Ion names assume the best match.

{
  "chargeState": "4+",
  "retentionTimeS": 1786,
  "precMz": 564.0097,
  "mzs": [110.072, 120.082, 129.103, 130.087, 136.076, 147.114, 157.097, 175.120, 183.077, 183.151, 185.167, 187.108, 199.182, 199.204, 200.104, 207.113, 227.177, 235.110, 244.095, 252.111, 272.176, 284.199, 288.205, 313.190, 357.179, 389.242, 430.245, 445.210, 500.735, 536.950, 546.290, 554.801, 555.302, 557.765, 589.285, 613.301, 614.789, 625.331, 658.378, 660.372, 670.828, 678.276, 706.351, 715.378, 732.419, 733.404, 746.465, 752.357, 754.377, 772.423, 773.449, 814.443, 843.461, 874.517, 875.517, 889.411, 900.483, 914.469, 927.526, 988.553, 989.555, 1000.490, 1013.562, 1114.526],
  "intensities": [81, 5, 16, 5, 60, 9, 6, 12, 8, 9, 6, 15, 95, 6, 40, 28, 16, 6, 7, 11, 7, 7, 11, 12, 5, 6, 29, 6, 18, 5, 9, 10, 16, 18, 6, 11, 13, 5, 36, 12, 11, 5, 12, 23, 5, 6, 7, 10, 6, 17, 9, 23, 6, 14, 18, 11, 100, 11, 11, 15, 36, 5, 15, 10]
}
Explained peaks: 110.07: imm(H), 136.08: imm(Y), 207.11: a2, 500.74: y7-NH3²⁺, 557.77: y8²⁺, 614.79: y9²⁺, 175.12: y1, 889.41: y6, 752.36: y5, 1114.53: y8, 589.29: y4, 235.11: b2, 445.21: y6²⁺, 678.28: internal PSNSEY
Leading candidate: AYPSNSEYINPQHYYHNR
Confidence: 90%
Precursor error: +2.7 ppm
Protein's organism: Saccharomyces cerevisiae
Measured neutral mass: 2252.010 Da

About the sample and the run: Organism(s): Saccharomyces cerevisiae. Sample details: material: mitochondria; genotype: fmp40 deletion; method: Orbitrap Exploris 480, DDA positive mode. Digestion was done with trypsin. Fragment ions were generated by HCD.